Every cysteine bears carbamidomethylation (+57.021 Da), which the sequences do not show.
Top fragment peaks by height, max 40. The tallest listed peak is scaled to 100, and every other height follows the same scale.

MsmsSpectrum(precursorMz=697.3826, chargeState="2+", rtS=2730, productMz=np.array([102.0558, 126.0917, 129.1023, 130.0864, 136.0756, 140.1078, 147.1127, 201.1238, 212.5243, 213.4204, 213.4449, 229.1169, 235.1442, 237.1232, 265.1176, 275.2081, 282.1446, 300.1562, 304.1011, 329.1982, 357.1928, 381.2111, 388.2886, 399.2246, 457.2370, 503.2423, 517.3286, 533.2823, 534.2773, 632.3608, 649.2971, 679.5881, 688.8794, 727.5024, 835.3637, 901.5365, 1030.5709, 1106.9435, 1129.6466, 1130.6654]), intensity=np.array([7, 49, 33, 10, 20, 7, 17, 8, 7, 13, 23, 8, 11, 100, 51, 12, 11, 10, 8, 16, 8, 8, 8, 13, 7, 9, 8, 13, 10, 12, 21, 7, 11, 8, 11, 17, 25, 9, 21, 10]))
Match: TYVEK(ac)VDELKK
Confidence: very strong, 99%
Precursor error: +0.4 ppm; Cleavages seen: 8 of 10; Measured neutral mass: 1392.751 Da; Residues the ladder does not order: T1-Y2, K5-V6
Fragment matches:
y1	147.1127
y2	275.2081
y3	388.2886
y4	517.3286
y5	632.3608
y7	901.5365
y8	1030.5709
y9	1129.6466
b2	265.1176
y1-H2O	129.1023
y1-NH3	130.0864
a2	237.1232
int VE-CO	201.1238
int VE	229.1169
int EK(ac)-H2O	282.1446
int EK(ac)	300.1562
int VEK(ac)-H2O	381.2111
int VEK(ac)	399.2246
E immonium	102.0558
K(ac)-NH3 immonium	126.0917
Y immonium	136.0756

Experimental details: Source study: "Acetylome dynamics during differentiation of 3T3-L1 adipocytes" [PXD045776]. Sampled organism(s): Mus musculus. Sample details: strain: 3T3-L1; material: differentiating adipocyte cells; extract: acetyl-lysine peptide immunoaffinity enrichment. Digestion: trypsin. Which instrument? Q Exactive HF.